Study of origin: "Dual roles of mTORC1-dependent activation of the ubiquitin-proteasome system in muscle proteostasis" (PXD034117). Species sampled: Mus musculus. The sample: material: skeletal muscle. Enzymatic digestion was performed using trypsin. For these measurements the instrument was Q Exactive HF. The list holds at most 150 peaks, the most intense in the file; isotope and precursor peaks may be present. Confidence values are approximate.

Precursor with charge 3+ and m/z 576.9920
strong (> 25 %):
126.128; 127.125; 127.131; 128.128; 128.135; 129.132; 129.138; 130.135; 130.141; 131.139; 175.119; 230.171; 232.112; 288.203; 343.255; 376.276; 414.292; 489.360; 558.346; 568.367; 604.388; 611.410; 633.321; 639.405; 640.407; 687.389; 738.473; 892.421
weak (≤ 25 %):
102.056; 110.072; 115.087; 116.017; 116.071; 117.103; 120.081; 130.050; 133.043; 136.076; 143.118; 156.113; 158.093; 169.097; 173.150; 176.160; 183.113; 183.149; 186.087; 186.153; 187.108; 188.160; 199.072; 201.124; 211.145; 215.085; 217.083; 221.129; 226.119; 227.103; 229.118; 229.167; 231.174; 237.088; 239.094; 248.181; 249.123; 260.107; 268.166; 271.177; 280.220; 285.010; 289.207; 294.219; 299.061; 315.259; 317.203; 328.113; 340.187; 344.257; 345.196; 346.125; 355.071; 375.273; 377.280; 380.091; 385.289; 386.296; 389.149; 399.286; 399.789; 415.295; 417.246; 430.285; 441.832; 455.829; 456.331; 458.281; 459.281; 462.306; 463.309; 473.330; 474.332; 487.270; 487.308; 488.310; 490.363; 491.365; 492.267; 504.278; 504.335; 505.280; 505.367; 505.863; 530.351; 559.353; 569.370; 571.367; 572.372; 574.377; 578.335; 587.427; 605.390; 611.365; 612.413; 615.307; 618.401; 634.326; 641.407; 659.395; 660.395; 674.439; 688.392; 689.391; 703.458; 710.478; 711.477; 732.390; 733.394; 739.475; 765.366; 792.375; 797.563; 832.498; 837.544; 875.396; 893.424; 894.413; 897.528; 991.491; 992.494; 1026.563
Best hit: (tmt)-IAPGAVVC(cam)VESEIR (very high)
PTMs: a TMT 6/10/11-plex tag on the N-terminus and carbamidomethylation on C8
Elemental formula: C72[13C]4H130N19[15N]O23S
Precursor mass error: +5.7 ppm
Explained intensity: 59%
Backbone bonds with an ion: 12 of 13
Species: Mus musculus
Precursor neutral mass: 1727.954 Da
Fragment assignments: 639.405 -> b5 | 230.171 -> tag ion | 129.138 -> reporter ion | 414.292 -> b2 | 128.135 -> reporter ion | 127.125 -> reporter ion | 568.367 -> b4 | 131.139 -> reporter ion | 129.132 -> reporter ion | 738.473 -> b6 | 611.410 -> a5 | 127.131 -> reporter ion | 130.135 -> reporter ion | 175.119 -> y1 | 892.421 -> y7 | 288.203 -> y2 | 343.255 -> b1 | 633.321 -> y5 | 128.128 -> reporter ion | 130.141 -> reporter ion | 126.128 -> reporter ion | 640.407 -> b5 isotope | 732.390 -> y6 | 504.278 -> y4 | 133.043 -> immonium C(cam) | 102.056 -> immonium E | 739.475 -> b6 isotope | 893.424 -> y7 isotope | 991.491 -> y8 | 315.259 -> a1 | 569.370 -> b4 isotope | 710.478 -> a6 | 733.394 -> y6 isotope | 158.093 -> y1-NH3 | 415.295 -> b2 isotope | 612.413 -> a5 isotope | 271.177 -> y2-NH3 | 634.326 -> y5 isotope | 837.544 -> b7 | 389.149 -> internal C(cam)VE | 992.494 -> y8 isotope | 289.207 -> y2 isotope | 231.174 -> tag ion isotope | 615.307 -> y5-H2O | 875.396 -> y7-NH3 | 346.125 -> internal ESE | 328.113 -> internal ESE-H2O | 505.280 -> y4 isotope | 641.407 -> b5 2nd isotope | 226.119 -> internal APG | 711.477 -> a6 isotope | 344.257 -> b1 isotope | 417.246 -> y3
Looks chimeric with: (tmt)-SLGAEPLEVDLK(tmt) [z=3] - 376.276 -> y1 | 430.285 -> b2 | 487.308 -> b3 | 489.360 -> y2 | 558.346 -> b4 | 604.388 -> y3 | 687.389 -> b5 | 703.458 -> y4 | 832.498 -> y5 | 897.528 -> b7 | 1026.563 -> b8